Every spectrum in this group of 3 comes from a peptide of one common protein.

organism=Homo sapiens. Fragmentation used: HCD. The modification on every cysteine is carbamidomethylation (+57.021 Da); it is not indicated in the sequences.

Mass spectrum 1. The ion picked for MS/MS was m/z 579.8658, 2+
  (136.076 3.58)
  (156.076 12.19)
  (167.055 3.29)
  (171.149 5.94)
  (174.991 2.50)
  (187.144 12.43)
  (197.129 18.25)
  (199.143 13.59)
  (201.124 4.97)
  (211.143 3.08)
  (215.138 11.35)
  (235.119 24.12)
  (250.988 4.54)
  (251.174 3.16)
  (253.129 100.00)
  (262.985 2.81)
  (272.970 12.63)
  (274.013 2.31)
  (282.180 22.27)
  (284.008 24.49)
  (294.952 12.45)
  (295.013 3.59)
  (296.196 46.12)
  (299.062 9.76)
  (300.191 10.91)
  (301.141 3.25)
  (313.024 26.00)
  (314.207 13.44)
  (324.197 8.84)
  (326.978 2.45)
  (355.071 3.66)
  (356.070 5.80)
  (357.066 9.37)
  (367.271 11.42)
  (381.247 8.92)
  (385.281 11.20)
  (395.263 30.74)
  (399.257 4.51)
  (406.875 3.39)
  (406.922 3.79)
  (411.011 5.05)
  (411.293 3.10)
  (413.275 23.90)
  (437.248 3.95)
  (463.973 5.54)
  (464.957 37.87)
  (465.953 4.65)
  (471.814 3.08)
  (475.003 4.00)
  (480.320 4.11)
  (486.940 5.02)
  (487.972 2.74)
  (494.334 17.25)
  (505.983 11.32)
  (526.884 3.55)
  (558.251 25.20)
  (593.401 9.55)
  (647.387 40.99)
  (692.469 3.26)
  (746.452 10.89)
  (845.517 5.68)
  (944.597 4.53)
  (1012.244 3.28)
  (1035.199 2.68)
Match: LTVVVPLAIPH
Assignment confidence: 0.99
Could also be: n/a
Matched peaks:
  (136.076 3.58) [none]
  (156.076 12.19) [y(1)]
  (167.055 3.29) [none]
  (171.149 5.94) [VV-CO internal]
  (174.991 2.50) [none]
  (187.144 12.43) [a(2)]
  (197.129 18.25) [b(2)-H2O]
  (199.143 13.59) [VV internal]
  (201.124 4.97) [TV internal]
  (211.143 3.08) [PL internal]
  (215.138 11.35) [b(2)]
  (235.119 24.12) [y(2)-H2O]
  (250.988 4.54) [none]
  (251.174 3.16) [none]
  (253.129 100.00) [y(2)]
  (262.985 2.81) [none]
  (272.970 12.63) [none]
  (274.013 2.31) [none]
  (282.180 22.27) [PLA internal]
  (284.008 24.49) [none]
  (294.952 12.45) [none]
  (295.013 3.59) [none]
  (296.196 46.12) [b(3)-H2O]
  (299.062 9.76) [none]
  (300.191 10.91) [TVV internal]
  (301.141 3.25) [none]
  (313.024 26.00) [none]
  (314.207 13.44) [b(3)]
  (324.197 8.84) [y(6)++]
  (326.978 2.45) [none]
  (355.071 3.66) [none]
  (356.070 5.80) [none]
  (357.066 9.37) [none]
  (367.271 11.42) [none]
  (381.247 8.92) [VPLA internal]
  (385.281 11.20) [a(4)]
  (395.263 30.74) [b(4)-H2O]
  (399.257 4.51) [TVVV internal]
  (406.875 3.39) [none]
  (406.922 3.79) [none]
  (411.011 5.05) [none]
  (411.293 3.10) [none]
  (413.275 23.90) [b(4)]
  (437.248 3.95) [y(4)]
  (463.973 5.54) [none]
  (464.957 37.87) [none]
  (465.953 4.65) [none]
  (471.814 3.08) [none]
  (475.003 4.00) [none]
  (480.320 4.11) [none]
  (486.940 5.02) [none]
  (487.972 2.74) [none]
  (494.334 17.25) [b(5)-H2O]
  (505.983 11.32) [none]
  (526.884 3.55) [none]
  (558.251 25.20) [none]
  (593.401 9.55) [none]
  (647.387 40.99) [y(6)]
  (692.469 3.26) [none]
  (746.452 10.89) [y(7)]
  (845.517 5.68) [y(8)]
  (944.597 4.53) [y(9)]
  (1012.244 3.28) [none]
  (1035.199 2.68) [none]

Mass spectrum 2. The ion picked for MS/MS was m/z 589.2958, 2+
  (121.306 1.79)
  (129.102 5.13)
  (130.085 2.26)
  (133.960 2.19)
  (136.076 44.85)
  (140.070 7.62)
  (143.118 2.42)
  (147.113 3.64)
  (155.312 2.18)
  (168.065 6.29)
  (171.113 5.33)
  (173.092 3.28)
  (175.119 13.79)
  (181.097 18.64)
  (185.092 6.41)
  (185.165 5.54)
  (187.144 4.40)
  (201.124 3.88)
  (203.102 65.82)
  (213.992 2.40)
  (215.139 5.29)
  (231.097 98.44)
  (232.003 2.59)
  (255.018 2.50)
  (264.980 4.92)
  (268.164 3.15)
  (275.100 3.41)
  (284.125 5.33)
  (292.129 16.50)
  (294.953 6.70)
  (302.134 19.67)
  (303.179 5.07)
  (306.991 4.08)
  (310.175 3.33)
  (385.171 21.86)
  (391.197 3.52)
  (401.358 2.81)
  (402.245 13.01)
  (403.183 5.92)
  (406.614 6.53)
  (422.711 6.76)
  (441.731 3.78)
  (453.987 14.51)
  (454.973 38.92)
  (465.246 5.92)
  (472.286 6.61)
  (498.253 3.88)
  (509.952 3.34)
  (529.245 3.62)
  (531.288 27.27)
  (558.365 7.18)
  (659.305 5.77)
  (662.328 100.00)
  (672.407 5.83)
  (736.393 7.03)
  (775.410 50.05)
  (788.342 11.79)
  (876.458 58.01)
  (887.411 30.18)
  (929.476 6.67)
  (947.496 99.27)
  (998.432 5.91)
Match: TEATIMEVQR
Assignment confidence: 0.99
Could also be: n/a
Matched peaks:
  (121.306 1.79) [none]
  (129.102 5.13) [none]
  (130.085 2.26) [none]
  (133.960 2.19) [none]
  (136.076 44.85) [none]
  (140.070 7.62) [none]
  (143.118 2.42) [none]
  (147.113 3.64) [none]
  (155.312 2.18) [none]
  (168.065 6.29) [none]
  (171.113 5.33) [none]
  (173.092 3.28) [AT internal]
  (175.119 13.79) [y(1)]
  (181.097 18.64) [none]
  (185.092 6.41) [none]
  (185.165 5.54) [none]
  (187.144 4.40) [TI-CO internal]
  (201.124 3.88) [none]
  (203.102 65.82) [a(2)]
  (213.992 2.40) [none]
  (215.139 5.29) [TI internal]
  (231.097 98.44) [b(2)]
  (232.003 2.59) [none]
  (255.018 2.50) [none]
  (264.980 4.92) [none]
  (268.164 3.15) [none]
  (275.100 3.41) [none]
  (284.125 5.33) [b(3)-H2O]
  (292.129 16.50) [none]
  (294.953 6.70) [none]
  (302.134 19.67) [b(3)]
  (303.179 5.07) [y(2)]
  (306.991 4.08) [none]
  (310.175 3.33) [none]
  (385.171 21.86) [b(4)-H2O]
  (391.197 3.52) [none]
  (401.358 2.81) [none]
  (402.245 13.01) [y(3)]
  (403.183 5.92) [b(4)]
  (406.614 6.53) [none]
  (422.711 6.76) [none]
  (441.731 3.78) [none]
  (453.987 14.51) [none]
  (454.973 38.92) [none]
  (465.246 5.92) [y(8)-H2O++]
  (472.286 6.61) [none]
  (498.253 3.88) [b(5)-H2O]
  (509.952 3.34) [none]
  (529.245 3.62) [none]
  (531.288 27.27) [y(4)]
  (558.365 7.18) [none]
  (659.305 5.77) [none]
  (662.328 100.00) [y(5)]
  (672.407 5.83) [none]
  (736.393 7.03) [none]
  (775.410 50.05) [y(6)]
  (788.342 11.79) [none]
  (876.458 58.01) [y(7)]
  (887.411 30.18) [none]
  (929.476 6.67) [none]
  (947.496 99.27) [y(8)]
  (998.432 5.91) [none]

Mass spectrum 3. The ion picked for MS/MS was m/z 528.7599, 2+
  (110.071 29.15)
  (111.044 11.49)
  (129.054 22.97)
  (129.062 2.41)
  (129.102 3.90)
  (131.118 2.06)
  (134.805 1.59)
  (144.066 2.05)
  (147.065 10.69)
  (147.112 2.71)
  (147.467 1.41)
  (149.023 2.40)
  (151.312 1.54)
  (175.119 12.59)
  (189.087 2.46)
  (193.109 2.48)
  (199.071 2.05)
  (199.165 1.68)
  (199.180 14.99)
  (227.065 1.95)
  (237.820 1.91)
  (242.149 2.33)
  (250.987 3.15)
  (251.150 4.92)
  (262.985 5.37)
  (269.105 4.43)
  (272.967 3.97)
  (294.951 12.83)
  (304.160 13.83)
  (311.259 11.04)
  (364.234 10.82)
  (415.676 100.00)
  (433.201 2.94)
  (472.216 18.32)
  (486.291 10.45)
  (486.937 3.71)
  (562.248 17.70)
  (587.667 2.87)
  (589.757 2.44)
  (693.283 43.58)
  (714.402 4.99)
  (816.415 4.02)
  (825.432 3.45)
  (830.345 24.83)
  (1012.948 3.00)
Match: LLHMEEER
Assignment confidence: 0.99
Could also be: n/a
Matched peaks:
  (110.071 29.15) [imm H]
  (111.044 11.49) [none]
  (129.054 22.97) [none]
  (129.062 2.41) [none]
  (129.102 3.90) [none]
  (131.118 2.06) [none]
  (134.805 1.59) [none]
  (144.066 2.05) [none]
  (147.065 10.69) [none]
  (147.112 2.71) [none]
  (147.467 1.41) [none]
  (149.023 2.40) [none]
  (151.312 1.54) [none]
  (175.119 12.59) [y(1)]
  (189.087 2.46) [none]
  (193.109 2.48) [none]
  (199.071 2.05) [none]
  (199.165 1.68) [none]
  (199.180 14.99) [a(2)]
  (227.065 1.95) [none]
  (237.820 1.91) [none]
  (242.149 2.33) [none]
  (250.987 3.15) [none]
  (251.150 4.92) [LH internal]
  (262.985 5.37) [none]
  (269.105 4.43) [HM internal]
  (272.967 3.97) [none]
  (294.951 12.83) [none]
  (304.160 13.83) [y(2)]
  (311.259 11.04) [none]
  (364.234 10.82) [b(3)]
  (415.676 100.00) [y(6)++]
  (433.201 2.94) [y(3)]
  (472.216 18.32) [y(7)++]
  (486.291 10.45) [none]
  (486.937 3.71) [none]
  (562.248 17.70) [y(4)]
  (587.667 2.87) [none]
  (589.757 2.44) [none]
  (693.283 43.58) [y(5)]
  (714.402 4.99) [none]
  (816.415 4.02) [none]
  (825.432 3.45) [none]
  (830.345 24.83) [y(6)]
  (1012.948 3.00) [none]

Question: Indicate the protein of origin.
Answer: Cytochrome P450 2U1 (CYP2U1, Q7Z449).

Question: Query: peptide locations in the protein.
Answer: LLHMEEER (322-329), TEATIMEVQR (403-412), LTVVVPLAIPH (413-423).

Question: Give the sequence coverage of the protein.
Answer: Residue count: 29 covered of 544 total (5%).